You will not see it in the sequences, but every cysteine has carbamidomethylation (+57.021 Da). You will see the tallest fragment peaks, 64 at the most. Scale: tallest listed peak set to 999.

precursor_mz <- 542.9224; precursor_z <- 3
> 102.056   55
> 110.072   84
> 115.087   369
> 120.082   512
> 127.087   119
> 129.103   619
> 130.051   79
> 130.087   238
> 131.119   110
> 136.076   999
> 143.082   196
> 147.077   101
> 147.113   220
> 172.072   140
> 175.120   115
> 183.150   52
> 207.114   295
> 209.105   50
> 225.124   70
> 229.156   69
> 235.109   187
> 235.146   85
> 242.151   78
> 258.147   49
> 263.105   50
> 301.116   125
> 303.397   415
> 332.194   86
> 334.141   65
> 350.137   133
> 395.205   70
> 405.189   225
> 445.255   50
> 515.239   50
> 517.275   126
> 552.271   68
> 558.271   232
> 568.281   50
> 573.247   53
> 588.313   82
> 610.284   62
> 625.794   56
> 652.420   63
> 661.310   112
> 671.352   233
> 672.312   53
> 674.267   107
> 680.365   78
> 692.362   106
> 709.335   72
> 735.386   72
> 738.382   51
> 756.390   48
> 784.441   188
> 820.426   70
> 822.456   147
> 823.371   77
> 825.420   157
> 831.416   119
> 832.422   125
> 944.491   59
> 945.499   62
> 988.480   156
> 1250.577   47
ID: AAYADFYSKYDANK
Confidence: 99%
Modified residues: none | Chemical formula: C75H103N17O24 | Calculated mass: 1625.7362 Da | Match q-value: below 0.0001 | Observed mass: 1625.745 Da | Residues whose order the peaks leave open: Y10-D11, A12-N13
Annotated peaks: imm. Y 136.076, y1-H2O 129.103, imm. F 120.082, a2 115.087, y1-NH3 130.087, y1 147.113, b2 143.082, y7 825.420, y8 988.480, int. YAD 350.137, y11 2+ 661.310, y3 332.194, int. ADF 334.141, y5 610.284, y10 2+ 625.794, y6 738.382, y9 2+ 568.281, y10 1250.577
Likely also present: NGELLYYGR [z=2] - b2 172.072, y1 175.120, b3 301.116, y3 395.205, y4 558.271, y5 671.352, y6 784.441

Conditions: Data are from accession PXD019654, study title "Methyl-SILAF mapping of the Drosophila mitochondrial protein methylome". Material from Drosophila melanogaster was analysed. Digestion was done with trypsin. Fragmentation by HCD.